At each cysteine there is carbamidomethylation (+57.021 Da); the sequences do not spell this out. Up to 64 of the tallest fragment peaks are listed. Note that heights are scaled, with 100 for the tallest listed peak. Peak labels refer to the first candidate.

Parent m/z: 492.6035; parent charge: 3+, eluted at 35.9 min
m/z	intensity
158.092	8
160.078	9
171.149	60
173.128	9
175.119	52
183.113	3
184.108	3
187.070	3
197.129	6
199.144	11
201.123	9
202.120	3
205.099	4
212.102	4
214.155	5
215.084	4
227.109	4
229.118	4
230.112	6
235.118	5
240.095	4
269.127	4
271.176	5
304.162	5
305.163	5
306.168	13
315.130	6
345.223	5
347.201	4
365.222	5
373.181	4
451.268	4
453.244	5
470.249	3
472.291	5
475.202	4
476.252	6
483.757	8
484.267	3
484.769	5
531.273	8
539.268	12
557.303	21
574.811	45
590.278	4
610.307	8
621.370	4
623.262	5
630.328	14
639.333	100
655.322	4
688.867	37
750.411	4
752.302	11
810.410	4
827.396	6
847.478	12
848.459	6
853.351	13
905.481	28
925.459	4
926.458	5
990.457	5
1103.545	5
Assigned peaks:
175.119,y1
451.268,y3
905.481,y8
453.244,y8++
574.811,y10++
639.333,y11++
688.867,y12++
199.144,b2
158.092,y1-NH3
271.176,y2-NH3
630.328,y11-H2O++
171.149,a2
184.108,int(PN-CO)
201.123,int(VE-CO)
212.102,int(PN)
229.118,int(VE)
373.181,int(ESR)
Match: VVESRPNSGVYLR
Estimated confidence: 0.99
Modifications: none
Explained intensity: 58%
Bonds covered: 6 of 12
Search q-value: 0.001
Measured neutral mass: 1474.789 Da

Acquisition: Sample species: Cupriavidus metallidurans CH34. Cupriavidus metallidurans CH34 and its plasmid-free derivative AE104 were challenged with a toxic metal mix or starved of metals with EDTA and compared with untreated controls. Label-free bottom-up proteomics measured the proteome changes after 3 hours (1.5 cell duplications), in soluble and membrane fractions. Sample details: medium: Tris-buffered mineral salt medium with sodium gluconate. Cleavage enzyme: trypsin. The spectra come from Orbitrap Exploris 480, and fragmentation was by HCD.